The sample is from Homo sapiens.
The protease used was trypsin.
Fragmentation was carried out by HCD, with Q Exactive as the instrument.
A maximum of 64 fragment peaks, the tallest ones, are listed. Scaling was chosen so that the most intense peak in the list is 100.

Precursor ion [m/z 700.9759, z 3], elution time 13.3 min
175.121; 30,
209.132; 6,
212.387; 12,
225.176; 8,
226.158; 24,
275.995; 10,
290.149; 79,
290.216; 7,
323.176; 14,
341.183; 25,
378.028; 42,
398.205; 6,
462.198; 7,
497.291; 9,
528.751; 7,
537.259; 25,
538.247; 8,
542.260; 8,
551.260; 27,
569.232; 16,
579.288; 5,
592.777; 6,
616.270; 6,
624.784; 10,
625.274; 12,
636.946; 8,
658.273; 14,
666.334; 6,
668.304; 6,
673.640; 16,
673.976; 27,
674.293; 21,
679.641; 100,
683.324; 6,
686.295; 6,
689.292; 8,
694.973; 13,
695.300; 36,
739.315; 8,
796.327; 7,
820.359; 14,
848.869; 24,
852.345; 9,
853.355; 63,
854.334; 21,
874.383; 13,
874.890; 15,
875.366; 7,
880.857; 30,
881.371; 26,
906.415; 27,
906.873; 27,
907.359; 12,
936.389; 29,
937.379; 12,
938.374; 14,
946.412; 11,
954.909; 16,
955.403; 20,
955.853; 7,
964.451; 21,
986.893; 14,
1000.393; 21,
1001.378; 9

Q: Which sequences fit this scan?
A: KPDGPGGGPGGSHM[+15.9949]GGNYGDDR 99%

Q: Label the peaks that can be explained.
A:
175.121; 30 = y(1),
209.132; 6 = b(2)-NH3,
212.387; 12 = ?,
225.176; 8 = ?,
226.158; 24 = b(2),
275.995; 10 = ?,
290.149; 79 = y(2),
290.216; 7 = ?,
323.176; 14 = b(3)-H2O,
341.183; 25 = b(3),
378.028; 42 = ?,
398.205; 6 = b(4),
462.198; 7 = y(4),
497.291; 9 = ?,
528.751; 7 = ?,
537.259; 25 = ?,
538.247; 8 = ?,
542.260; 8 = b(13)-H2O++,
551.260; 27 = b(13)++,
569.232; 16 = y(10)++,
579.288; 5 = ?,
592.777; 6 = ?,
616.270; 6 = b(14)-NH3++,
624.784; 10 = b(14)++,
625.274; 12 = y(5),
636.946; 8 = ?,
658.273; 14 = y(21)+++,
666.334; 6 = b(8),
668.304; 6 = ?,
673.640; 16 = ?,
673.976; 27 = ?,
674.293; 21 = ?,
679.641; 100 = prec-CH4SO+++,
683.324; 6 = ?,
686.295; 6 = ?,
689.292; 8 = ?,
694.973; 13 = prec-H2O+++,
695.300; 36 = prec-NH3+++,
739.315; 8 = y(6),
796.327; 7 = y(7),
820.359; 14 = b(18)++,
848.869; 24 = b(19)++,
852.345; 9 = y(18)++,
853.355; 63 = y(8),
854.334; 21 = ?,
874.383; 13 = ?,
874.890; 15 = ?,
875.366; 7 = ?,
880.857; 30 = y(19)++,
881.371; 26 = ?,
906.415; 27 = ?,
906.873; 27 = ?,
907.359; 12 = ?,
936.389; 29 = y(9)-CH4SO,
937.379; 12 = ?,
938.374; 14 = y(20)++,
946.412; 11 = ?,
954.909; 16 = b(21)-H2O++,
955.403; 20 = b(21)-H2O++ 13C,
955.853; 7 = ?,
964.451; 21 = b(12),
986.893; 14 = y(21)++,
1000.393; 21 = y(9),
1001.378; 9 = ?